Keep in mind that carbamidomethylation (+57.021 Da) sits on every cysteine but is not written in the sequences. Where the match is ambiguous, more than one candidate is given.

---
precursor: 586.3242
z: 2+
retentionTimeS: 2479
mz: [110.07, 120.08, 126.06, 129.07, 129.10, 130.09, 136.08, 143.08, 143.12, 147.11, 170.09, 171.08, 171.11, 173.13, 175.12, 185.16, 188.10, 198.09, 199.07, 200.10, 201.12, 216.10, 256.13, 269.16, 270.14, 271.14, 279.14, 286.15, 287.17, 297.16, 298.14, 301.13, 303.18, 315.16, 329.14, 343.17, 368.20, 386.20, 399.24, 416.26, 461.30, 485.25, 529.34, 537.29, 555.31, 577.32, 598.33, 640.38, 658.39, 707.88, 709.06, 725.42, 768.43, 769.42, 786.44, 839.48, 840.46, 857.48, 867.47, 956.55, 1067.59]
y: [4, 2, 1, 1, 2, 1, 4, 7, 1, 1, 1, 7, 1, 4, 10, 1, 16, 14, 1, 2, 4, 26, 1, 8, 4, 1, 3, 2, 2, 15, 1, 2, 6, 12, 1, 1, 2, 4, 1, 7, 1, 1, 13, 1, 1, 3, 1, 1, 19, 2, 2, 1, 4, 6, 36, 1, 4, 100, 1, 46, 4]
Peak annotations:
m/z 175.12: y(1)
m/z 303.18: y(2)
m/z 416.26: y(3)
m/z 529.34: y(4)
m/z 658.39: y(5)
m/z 786.44: y(6)
m/z 857.48: y(7)
m/z 956.55: y(8)
m/z 216.10: b(2)
m/z 315.16: b(3)
m/z 386.20: b(4)
m/z 286.15: y(2)-NH3
m/z 640.38: y(5)-H2O
m/z 768.43: y(6)-H2O
m/z 769.42: y(6)-NH3
m/z 840.46: y(7)-NH3
m/z 198.09: b(2)-H2O
m/z 199.07: b(2)-NH3
m/z 297.16: b(3)-H2O
m/z 298.14: b(3)-NH3
m/z 188.10: a(2)
m/z 287.17: a(3)
m/z 577.32: precursor-H2O++
m/z 143.12: internal VA-CO
m/z 171.11: internal VA
m/z 173.13: internal TV-CO
m/z 200.10: internal AQ
m/z 201.12: internal TV
m/z 329.14: internal AQE
Putative peptide: NTVAQELLQR
How sure: near certain
Modified residues: none
Formula: C49H86N16O17
Error: -1.6 ppm
Organism: Homo sapiens
Stretches of unproven order: N1-T2

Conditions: Species of origin: Homo sapiens. Ion dissociation was performed by HCD.